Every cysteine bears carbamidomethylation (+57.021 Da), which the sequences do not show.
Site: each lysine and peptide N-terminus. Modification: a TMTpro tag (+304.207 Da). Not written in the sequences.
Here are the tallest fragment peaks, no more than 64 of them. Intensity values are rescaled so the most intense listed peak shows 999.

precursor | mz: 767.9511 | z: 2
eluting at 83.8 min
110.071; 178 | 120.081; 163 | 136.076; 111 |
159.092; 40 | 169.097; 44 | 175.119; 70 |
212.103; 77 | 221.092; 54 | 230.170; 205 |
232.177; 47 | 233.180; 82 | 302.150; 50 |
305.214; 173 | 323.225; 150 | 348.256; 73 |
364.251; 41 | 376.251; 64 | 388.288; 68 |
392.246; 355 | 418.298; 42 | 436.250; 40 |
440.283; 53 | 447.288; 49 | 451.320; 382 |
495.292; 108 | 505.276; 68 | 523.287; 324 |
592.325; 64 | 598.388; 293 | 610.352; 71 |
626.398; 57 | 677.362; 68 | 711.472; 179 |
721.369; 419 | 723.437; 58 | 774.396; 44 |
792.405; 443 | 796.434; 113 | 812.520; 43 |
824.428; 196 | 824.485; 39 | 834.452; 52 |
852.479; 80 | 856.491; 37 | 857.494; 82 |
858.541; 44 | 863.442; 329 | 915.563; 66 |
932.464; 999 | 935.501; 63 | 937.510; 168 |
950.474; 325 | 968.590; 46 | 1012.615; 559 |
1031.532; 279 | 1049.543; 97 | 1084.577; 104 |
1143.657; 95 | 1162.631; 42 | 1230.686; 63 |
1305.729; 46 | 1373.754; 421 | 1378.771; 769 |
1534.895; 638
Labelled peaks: 451.320 y1 +K, 598.388 y2 +F, 711.472 y3 +L, 858.541 y4 +F, 915.563 y5 +G, 1012.615 y6 +P, 1143.657 y7 +M, 392.246 b1 +S, 523.287 b2 +M, 677.362 b4 +PG, 824.428 b5 +F, 937.510 b6 +L, 1084.577 b7 +F, 505.276 b2-18, 364.251 a1, 495.292 a2, 796.434 a5, 1534.895 parent, 302.150 internal-PGF, 120.081 immonium F, 305.214 cleaved tag
Candidate: SMPGFLFK
Certainty: 99%
Calculated monoisotopic mass: 1533.8875 Da; Intensity explained: 39%; Bonds covered: 7 of 7; From protein: Triple functional domain protein (Trio, F1M0Z1); Taxon: Rattus norvegicus; Neutral mass: 1533.888 Da; Termini: one end was not made by the enzyme

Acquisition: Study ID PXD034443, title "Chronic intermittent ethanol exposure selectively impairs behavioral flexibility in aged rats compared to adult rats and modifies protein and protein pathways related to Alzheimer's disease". This sample is of Rattus norvegicus origin. Experimental condition: material: hippocampus; time: young adult (8 weeks old at start); tmt mix: ethanol gavage and water gavage rats; fraction: 24. Proteins were cut into peptides with trypsin. Data acquired on Q Exactive HF.